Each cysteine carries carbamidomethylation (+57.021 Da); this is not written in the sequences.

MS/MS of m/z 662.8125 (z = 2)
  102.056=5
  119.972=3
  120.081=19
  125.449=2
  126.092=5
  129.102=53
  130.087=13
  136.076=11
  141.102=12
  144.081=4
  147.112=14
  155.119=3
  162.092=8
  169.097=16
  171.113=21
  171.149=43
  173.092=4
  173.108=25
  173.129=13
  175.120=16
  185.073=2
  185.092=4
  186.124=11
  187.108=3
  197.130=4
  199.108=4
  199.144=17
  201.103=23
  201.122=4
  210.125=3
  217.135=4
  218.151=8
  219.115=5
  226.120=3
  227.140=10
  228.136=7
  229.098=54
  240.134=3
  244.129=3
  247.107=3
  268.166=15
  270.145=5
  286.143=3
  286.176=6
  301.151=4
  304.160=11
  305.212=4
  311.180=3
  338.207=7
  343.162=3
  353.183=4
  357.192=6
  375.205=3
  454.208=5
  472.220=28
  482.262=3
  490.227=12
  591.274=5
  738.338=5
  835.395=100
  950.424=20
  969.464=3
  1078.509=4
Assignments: 175.120: y1 +R | 304.160: y2 +E | 591.274: y5 +TGE | 738.338: y6 +F | 950.424: y8 +DP | 1078.509: y9 +K | 247.107: b2 +[Acetyl]-FG | 375.205: b3 +K | 490.227: b4 +D | 835.395: b7 +PFT | 229.098: b2-H2O | 357.192: b3-H2O | 472.220: b4-H2O | 162.092: a1 | 219.115: a2 | 186.124: GK internal | 244.129: KD internal | 301.151: GKD internal | 102.056: Imm-E | 120.081: Imm-F
Top candidate: [Acetyl]-FGKDPFTGEER [leaning]
Measured neutral mass: 1323.610 Da

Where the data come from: The sample comes from Cupriavidus necator H16. The protease used was trypsin. What were the spectra measured on? Q Exactive HF. Processing: isotope clusters collapsed and converted to charge 1; other peaks left as measured.